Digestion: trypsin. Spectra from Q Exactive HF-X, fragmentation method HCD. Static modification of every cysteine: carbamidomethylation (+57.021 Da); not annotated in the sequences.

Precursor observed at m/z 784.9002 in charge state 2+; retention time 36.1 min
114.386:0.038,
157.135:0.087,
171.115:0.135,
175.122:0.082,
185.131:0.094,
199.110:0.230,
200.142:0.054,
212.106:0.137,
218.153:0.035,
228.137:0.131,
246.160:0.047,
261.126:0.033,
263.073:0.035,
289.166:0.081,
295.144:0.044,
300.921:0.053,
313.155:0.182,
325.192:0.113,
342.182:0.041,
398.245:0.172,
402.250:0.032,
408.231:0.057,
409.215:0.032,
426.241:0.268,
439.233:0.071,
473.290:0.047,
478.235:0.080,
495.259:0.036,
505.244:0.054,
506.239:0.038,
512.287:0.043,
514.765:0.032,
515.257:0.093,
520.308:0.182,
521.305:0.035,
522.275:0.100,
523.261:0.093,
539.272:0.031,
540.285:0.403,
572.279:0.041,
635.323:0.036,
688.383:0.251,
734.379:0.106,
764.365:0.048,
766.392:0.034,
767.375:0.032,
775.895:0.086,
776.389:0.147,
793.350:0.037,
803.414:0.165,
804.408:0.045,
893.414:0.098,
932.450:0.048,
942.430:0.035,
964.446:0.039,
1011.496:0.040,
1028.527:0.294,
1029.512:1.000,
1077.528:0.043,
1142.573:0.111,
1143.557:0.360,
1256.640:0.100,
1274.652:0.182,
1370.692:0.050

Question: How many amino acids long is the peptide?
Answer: 14 residues.

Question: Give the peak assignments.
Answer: 175.122 = y1 | 289.166 = y2 | 402.250 = y3 | 473.290 = y4 | 688.383 = y6 | 803.414 = y7 | 932.450 = y8 | 1029.512 = y9 | 515.257 = y9(2+) | 1143.557 = y10 | 572.279 = y10(2+) | 1256.640 = y11 | 1370.692 = y12 | 734.379 = y13(2+) | 199.110 = b2 | 313.155 = b3 | 426.241 = b4 | 540.285 = b5 | 1011.496 = y9-18 | 295.144 = b3-18 | 408.231 = b4-18 | 409.215 = b4-17 | 522.275 = b5-18 | 523.261 = b5-17 | 171.115 = a2 | 398.245 = a4 | 512.287 = a5 | 775.895 = precursor-18(2+) | 776.389 = precursor-17(2+) | 157.135 = internal AI-28 | 185.131 = internal AI | 200.142 = internal NL-28 | 212.106 = internal PN | 228.137 = internal NL | 325.192 = internal PNL | 342.182 = internal NLN | 439.233 = internal PNLN

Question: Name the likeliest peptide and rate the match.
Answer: TPNLNPEN(deam)SQAINR
Probability correct: 99%

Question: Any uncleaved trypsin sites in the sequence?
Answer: Missed sites: 0.

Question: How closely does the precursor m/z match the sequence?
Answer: The m/z calculates to 784.8868, so the error is +17.1 ppm.

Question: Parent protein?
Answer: Pyruvate carboxylase (CNY62_02285, A0A1D2LTM3, Brochothrix thermosphacta), residues 791 to 804 (other genes whose proteins hold it: 1).